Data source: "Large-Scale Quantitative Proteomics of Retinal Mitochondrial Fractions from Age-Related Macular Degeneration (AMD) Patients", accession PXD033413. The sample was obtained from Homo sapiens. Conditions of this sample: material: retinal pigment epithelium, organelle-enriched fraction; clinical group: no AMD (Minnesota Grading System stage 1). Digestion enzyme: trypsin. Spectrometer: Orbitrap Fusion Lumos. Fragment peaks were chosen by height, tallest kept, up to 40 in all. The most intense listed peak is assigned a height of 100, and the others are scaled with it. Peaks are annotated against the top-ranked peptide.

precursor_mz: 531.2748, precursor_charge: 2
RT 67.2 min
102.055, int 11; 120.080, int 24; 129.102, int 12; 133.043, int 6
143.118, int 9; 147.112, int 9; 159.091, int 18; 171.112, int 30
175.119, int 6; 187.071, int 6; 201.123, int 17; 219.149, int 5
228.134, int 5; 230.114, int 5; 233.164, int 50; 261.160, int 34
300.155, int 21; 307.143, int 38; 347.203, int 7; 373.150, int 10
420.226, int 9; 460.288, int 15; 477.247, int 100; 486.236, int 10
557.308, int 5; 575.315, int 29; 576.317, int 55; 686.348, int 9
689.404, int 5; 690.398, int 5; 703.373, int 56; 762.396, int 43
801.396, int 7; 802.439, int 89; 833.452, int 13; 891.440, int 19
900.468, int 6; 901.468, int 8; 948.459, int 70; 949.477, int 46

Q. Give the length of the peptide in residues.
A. 9 residues in total.

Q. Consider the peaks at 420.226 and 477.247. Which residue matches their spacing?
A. The gap amounts to 57.021; the matching residue is glycine (G) at residue mass 57.021.

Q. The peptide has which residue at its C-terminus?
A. Lysine [K].

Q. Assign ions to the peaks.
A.
mz,ion
102.06,E immonium
129.10,y1-H2O
133.04,C(cam) immonium
143.12,a2
147.11,y1
159.09,W immonium
171.11,b2
187.07,int GE
300.16,b3
307.14,y2
373.15,int GEW
420.23,y3
477.25,y4
486.24,b4
576.32,y5
762.40,y6
891.44,y7
948.46,y8

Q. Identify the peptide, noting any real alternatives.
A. LGEWVGLC(+57.02)K, probability 99%

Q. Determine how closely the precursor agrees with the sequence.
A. Against the calculated m/z of 531.2761, the error is -2.4 ppm.

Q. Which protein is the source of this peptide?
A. Small ribosomal subunit protein eS12 (RPS12, P25398), residues 85 to 93.